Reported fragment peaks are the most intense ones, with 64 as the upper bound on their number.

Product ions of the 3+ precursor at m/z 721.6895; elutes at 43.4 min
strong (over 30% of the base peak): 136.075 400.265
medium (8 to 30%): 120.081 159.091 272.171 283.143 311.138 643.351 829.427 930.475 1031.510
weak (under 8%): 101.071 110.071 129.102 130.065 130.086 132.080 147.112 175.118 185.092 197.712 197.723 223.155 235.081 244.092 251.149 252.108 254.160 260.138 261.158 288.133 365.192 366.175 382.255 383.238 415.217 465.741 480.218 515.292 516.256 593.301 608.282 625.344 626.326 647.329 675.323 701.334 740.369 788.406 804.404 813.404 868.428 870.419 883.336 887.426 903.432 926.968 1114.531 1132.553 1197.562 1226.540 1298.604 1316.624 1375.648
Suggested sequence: YFLNHIDQTTTWQDPRK (99%)
Formula: C98H143N27O29 | Monoisotopic mass: 2162.0545 Da | Bond coverage: 12 of 16 | Source protein: Transcriptional coactivator YAP1 (YAP1, P46937) | Location: 188-204 | Neutral mass: 2162.047 Da
Marked peaks:
* 147.112 = y1 +K
* 400.265 = y3 +PR
* 515.292 = y4 +D
* 643.351 = y5 +Q
* 829.427 = y6 +W
* 415.217 = y6++
* 930.475 = y7 +T
* 465.741 = y7++
* 1375.648 = y11
* 813.404 = y13++ +HI
* 870.419 = y14++ +N
* 926.968 = y15++ +L
* 311.138 = b2 +YF
* 675.323 = b5 +LNH
* 788.406 = b6 +I
* 903.432 = b7 +D
* 129.102 = y1-H2O
* 130.086 = y1-NH3
* 382.255 = y3-H2O
* 383.238 = y3-NH3
* 625.344 = y5-H2O
* 626.326 = y5-NH3
* 804.404 = y13-H2O++
* 1114.531 = b9-H2O
* 1316.624 = b11-H2O
* 283.143 = a2
* 647.329 = a5
* 223.155 = int HI-CO
* 244.092 = int DQ
* 251.149 = int HI
* 252.108 = int NH
* 254.160 = int PR
* 260.138 = int TW-CO
* 261.158 = int FL
* 288.133 = int TW
* 365.192 = int LNH
* 366.175 = int HID
* 480.218 = int NHID
* 101.071 = Imm-Q
* 110.071 = Imm-H
* 120.081 = Imm-F
* 136.075 = Imm-Y
* 159.091 = Imm-W

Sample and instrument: organism=Homo sapiens. Experimental condition: strain: HEK293; material: cells; extract: total proteome; method: SILAC labelling; fraction: 09. The digesting enzyme was trypsin. The technique used to fragment the peptides was HCD.